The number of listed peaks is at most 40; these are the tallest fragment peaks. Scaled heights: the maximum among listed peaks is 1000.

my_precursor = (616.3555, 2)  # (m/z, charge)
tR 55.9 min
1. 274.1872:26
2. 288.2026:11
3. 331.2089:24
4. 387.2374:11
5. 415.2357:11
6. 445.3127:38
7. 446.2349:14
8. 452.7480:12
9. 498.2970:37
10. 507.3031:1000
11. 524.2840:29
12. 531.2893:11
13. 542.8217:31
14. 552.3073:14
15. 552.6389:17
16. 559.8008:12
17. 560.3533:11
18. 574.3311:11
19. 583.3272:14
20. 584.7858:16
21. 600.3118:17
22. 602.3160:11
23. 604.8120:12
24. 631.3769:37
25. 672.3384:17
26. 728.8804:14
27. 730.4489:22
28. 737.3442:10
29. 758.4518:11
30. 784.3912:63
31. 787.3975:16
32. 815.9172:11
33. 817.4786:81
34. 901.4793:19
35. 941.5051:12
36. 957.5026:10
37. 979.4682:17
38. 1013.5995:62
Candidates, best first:
  FAPVSVADAVKK, probability 99%
PTMs: none; Chemical formula: C57H94N14O16; Calculated monoisotopic mass: 1230.6972 Da; Error: -0.6 ppm; Explained intensity: 76%; Measured neutral mass: 1230.696 Da; Peptide ends: one end was not made by the enzyme; Order taken from the database: P3-V4, A7-D8, A9-V10
Fragment matches:
a4	387.2374
b4	415.2357
y4	445.3127
y10-H2O++	498.2970
y10++	507.3031
y11++	542.8217
b6-H2O	583.3272
y6	631.3769
y7	730.4489
b8	787.3975
y8	817.4786
b10	957.5026
y10	1013.5995

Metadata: Sample conditions: organism: acid mine drainage microbial community; material: biofilm; time: time point 0; setting: laboratory bioreactor, 40 °C, aerobic. Digestion protease: trypsin. Which instrument and fragmentation? LTQ Orbitrap Velos and CID.